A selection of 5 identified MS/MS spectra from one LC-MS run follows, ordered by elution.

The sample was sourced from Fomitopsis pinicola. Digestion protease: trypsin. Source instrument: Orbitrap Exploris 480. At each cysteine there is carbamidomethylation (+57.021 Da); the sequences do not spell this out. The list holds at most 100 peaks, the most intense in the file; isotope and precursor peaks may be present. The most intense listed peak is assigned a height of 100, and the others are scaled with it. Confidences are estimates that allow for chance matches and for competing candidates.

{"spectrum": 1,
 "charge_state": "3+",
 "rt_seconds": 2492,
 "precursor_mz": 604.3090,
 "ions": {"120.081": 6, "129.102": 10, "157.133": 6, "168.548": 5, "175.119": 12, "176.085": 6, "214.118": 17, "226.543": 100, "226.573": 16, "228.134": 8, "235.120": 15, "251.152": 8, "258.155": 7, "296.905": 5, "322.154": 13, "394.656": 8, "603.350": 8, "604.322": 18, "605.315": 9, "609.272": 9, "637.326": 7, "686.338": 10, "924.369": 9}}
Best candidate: GGVVQPHIVTDVTADM(ox)R, probability 0.90
Intensity explained: 24%
Fragment annotation:
m/z 175.12: y1
m/z 214.12: b3
m/z 258.16: y2-CH4SO
m/z 322.15: y2
m/z 605.32: y11-CH4SO++
m/z 609.27: y5
m/z 637.33: y11++

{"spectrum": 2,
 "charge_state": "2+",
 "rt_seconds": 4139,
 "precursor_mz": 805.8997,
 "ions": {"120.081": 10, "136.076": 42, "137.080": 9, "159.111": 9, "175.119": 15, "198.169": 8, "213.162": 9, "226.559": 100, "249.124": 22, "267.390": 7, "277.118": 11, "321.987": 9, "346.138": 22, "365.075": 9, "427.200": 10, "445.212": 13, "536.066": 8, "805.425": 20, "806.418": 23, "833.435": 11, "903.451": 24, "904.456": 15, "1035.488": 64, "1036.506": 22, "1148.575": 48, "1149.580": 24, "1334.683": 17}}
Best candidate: EFSVISDDTIVTER, probability 0.90
Intensity explained: 46%
Fragment annotation:
m/z 120.08: imm(F)
m/z 175.12: y1
m/z 213.16: internal-VI
m/z 249.12: a2
m/z 277.12: b2
m/z 346.14: b3-H2O
m/z 445.21: b4-H2O
m/z 833.44: y7
m/z 1035.49: y9
m/z 1148.58: y10
m/z 1149.58: y10 isotope
m/z 1334.68: y12

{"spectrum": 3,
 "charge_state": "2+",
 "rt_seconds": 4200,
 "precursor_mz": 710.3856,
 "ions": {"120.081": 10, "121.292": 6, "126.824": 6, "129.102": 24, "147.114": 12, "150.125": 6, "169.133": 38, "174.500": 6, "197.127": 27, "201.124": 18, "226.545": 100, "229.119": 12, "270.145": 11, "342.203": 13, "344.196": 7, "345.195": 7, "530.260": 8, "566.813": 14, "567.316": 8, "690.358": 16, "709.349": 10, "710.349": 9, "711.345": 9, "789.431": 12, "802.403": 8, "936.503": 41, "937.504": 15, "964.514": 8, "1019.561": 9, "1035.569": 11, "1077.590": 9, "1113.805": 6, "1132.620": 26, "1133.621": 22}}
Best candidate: SSIPVFVCGAALAK, probability 0.90
Intensity explained: 46%
Fragment annotation:
m/z 120.08: imm(F)
m/z 129.10: y1-H2O
m/z 147.11: y1
m/z 201.12: y2-NH3
m/z 270.15: b3-H2O
m/z 344.20: internal-PVF
m/z 566.81: y11++
m/z 567.32: y11++ isotope
m/z 690.36: y7
m/z 789.43: y8
m/z 936.50: y9
m/z 937.50: y9 isotope
m/z 1035.57: y10
m/z 1132.62: y11
m/z 1133.62: y11 isotope

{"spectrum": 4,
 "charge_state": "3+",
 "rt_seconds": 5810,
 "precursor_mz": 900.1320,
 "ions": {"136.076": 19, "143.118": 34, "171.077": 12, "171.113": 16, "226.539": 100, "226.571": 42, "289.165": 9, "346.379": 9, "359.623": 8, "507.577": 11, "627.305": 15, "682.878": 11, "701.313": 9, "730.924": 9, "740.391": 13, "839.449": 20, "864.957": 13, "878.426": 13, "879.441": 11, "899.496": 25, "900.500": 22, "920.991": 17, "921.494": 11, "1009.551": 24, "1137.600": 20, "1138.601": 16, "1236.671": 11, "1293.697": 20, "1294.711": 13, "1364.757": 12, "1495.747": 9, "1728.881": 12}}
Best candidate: GISTAEDAILAYEAGVQGIVLSNHGGR, probability 0.90
Intensity explained: 50%
Fragment annotation:
m/z 136.08: imm(Y)
m/z 143.12: a2
m/z 171.11: b2
m/z 289.17: y3
m/z 627.31: y6
m/z 682.88: y14++
m/z 740.39: y7
m/z 839.45: y8
m/z 920.99: y18++
m/z 921.49: y18++ isotope
m/z 1009.55: y10
m/z 1137.60: y11
m/z 1138.60: y11 isotope
m/z 1236.67: y12
m/z 1293.70: y13
m/z 1294.71: y13 isotope
m/z 1364.76: y14
m/z 1728.88: b18-H2O

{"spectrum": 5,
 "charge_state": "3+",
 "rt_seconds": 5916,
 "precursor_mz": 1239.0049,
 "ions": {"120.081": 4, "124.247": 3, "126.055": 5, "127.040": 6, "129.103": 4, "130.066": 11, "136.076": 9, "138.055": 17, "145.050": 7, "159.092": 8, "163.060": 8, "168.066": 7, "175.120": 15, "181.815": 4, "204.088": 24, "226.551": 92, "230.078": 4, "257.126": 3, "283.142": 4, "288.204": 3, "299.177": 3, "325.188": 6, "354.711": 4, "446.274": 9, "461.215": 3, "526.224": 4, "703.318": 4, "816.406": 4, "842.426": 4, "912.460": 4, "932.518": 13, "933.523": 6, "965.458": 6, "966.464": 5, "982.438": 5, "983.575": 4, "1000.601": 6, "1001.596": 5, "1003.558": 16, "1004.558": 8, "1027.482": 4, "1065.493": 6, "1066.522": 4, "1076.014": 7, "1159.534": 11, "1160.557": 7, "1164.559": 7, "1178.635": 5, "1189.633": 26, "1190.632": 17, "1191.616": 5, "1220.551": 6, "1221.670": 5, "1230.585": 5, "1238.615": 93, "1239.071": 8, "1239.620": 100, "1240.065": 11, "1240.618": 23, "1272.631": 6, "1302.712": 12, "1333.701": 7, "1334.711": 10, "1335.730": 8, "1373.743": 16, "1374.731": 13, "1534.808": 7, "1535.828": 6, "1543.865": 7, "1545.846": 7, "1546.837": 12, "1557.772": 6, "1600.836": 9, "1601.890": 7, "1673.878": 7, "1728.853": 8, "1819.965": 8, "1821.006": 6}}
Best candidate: QAGIFITLRPGPYINAETTAGGIALWATSQVAGTLR, probability 0.90
Intensity explained: 21%
Fragment annotation:
m/z 120.08: imm(F)
m/z 136.08: imm(Y)
m/z 159.09: imm(W)
m/z 175.12: y1
m/z 257.13: b3
m/z 288.20: y2
m/z 446.27: y4
m/z 932.52: y9
m/z 933.52: y9 isotope
m/z 983.58: b9-NH3
m/z 1000.60: b9
m/z 1001.60: b9 isotope
m/z 1003.56: y10
m/z 1004.56: y10 isotope
m/z 1189.63: y11
m/z 1190.63: y11 isotope
m/z 1302.71: y12
m/z 1534.81: y30-NH3++
m/z 1543.87: y15